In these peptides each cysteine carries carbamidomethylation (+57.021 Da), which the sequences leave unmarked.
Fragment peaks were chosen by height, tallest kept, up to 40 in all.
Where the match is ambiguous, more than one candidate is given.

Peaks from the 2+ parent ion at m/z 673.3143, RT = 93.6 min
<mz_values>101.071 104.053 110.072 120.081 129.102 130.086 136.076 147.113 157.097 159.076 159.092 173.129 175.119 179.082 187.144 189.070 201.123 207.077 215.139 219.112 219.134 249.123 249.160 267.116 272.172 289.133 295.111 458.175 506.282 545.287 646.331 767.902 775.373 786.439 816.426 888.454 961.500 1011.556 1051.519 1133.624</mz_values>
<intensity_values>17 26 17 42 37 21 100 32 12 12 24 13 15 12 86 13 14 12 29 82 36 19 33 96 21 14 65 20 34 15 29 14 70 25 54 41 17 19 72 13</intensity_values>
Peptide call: YMYIETSWPR
P(correct): 99%
Calculated mass: 1344.6173 Da
Error: -2.4 ppm
Matched intensity: 45%
Identified fragments:
175.119	y1
272.172	y2
545.287	y4
646.331	y5
775.373	y6
888.454	y7
1051.519	y8
295.111	b2
458.175	b3
267.116	a2
104.053	imm. M
136.076	imm. Y
159.092	imm. W

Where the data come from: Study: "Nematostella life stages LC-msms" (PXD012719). Derived from Nematostella vectensis. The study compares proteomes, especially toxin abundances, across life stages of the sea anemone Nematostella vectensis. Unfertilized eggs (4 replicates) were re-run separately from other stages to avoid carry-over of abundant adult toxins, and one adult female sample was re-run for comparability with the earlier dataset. Digested with trypsin. The fragmentation method was HCD, and the measurements were made on Q Exactive.